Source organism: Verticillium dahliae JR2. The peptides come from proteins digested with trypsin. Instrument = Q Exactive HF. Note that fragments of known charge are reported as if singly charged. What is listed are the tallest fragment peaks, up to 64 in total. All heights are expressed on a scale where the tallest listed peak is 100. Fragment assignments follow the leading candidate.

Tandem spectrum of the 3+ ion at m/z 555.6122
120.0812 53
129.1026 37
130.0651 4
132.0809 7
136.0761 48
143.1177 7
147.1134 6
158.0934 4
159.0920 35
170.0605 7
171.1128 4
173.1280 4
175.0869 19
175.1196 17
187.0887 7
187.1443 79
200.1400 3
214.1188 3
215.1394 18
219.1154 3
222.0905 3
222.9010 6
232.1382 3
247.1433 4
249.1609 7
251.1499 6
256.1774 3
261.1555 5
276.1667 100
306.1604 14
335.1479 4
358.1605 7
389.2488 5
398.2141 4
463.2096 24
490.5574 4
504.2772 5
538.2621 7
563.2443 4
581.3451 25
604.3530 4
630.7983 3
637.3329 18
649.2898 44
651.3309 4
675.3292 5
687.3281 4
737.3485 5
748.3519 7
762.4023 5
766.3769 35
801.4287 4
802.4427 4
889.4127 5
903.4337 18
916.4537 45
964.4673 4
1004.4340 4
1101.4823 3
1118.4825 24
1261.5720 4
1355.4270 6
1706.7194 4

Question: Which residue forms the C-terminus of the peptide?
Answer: That is arginine (R).

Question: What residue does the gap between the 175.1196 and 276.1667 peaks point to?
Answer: The gap equals 101.0471 and corresponds to threonine (T), which has a residue mass of 101.0477.

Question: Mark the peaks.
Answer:
y_1+ +R 175.1196
y_2+ +T 276.1667
y_4+ +FD 538.2621
y_5+ +V 637.3329
y_6+ +E 766.3769
y_7+ +H 903.4337
y_10++ +EDL 630.7983
b_6+ 762.4023
y_1-NH3+ 158.0934
b_12-NH3++ 737.3485
int(IED) 358.1605
F immonium 120.0812
Y immonium 136.0761

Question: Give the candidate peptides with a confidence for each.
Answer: KYIEDLHEVFDTR [0.99]

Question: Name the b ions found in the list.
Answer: b6.

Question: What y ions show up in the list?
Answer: y1, y2, y4, y5, y6, y7 and y10.